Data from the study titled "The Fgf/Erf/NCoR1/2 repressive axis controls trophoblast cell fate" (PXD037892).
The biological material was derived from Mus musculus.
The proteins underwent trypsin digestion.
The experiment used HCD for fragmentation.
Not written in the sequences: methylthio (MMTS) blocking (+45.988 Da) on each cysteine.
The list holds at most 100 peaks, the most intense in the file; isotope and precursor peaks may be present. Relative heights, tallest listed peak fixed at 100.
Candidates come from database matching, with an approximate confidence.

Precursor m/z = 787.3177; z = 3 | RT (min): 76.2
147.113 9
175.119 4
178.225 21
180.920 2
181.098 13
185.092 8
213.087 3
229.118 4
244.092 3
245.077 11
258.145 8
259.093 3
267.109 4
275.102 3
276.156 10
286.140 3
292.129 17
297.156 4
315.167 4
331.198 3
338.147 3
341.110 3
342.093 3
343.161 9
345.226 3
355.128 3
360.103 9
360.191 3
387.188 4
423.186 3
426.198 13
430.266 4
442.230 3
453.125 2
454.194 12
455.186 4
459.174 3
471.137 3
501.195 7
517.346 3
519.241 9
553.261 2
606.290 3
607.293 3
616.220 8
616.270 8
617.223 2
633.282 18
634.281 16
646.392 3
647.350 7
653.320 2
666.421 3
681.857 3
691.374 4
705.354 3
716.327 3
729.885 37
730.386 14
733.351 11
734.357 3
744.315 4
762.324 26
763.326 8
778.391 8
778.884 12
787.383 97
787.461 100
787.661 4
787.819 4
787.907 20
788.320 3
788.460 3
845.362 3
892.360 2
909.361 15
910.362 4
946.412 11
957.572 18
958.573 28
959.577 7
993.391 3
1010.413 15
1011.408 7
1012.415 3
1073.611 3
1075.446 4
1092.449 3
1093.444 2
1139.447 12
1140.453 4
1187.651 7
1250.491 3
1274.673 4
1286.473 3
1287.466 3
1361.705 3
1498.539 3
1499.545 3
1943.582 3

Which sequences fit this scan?
YQGDGIVEDDEETM[Oxidation]ENNEEK
Estimated probability: 0.99

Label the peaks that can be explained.
147.113  y1
258.145  y2-H2O
275.102  b2-NH3
276.156  y2
286.140  internal DGI
292.129  b2
342.093  internal EDD-H2O
343.161  internal GDGI
360.103  internal EDD
387.188  y3-H2O
423.186  y7-CH4SO 2+
455.186  y7 2+
459.174  internal VEDD
519.241  y4
616.270  b6-H2O
633.282  y5
705.354  a7
716.327  b7-NH3
733.351  b7
734.357  b7 M+1
744.315  y6-H2O
762.324  y6
763.326  y6 M+1
845.362  b8-NH3
909.361  y7
910.362  y7 M+1
946.412  y8-CH4SO
993.391  y8-NH3
1010.413  y8
1011.408  y8 M+1
1012.415  y8 M+2
1075.446  y9-CH4SO
1092.449  b10
1093.444  b10 M+1
1139.447  y9
1140.453  y9 M+1
1250.491  y10-H2O
1498.539  y12
1499.545  y12 M+1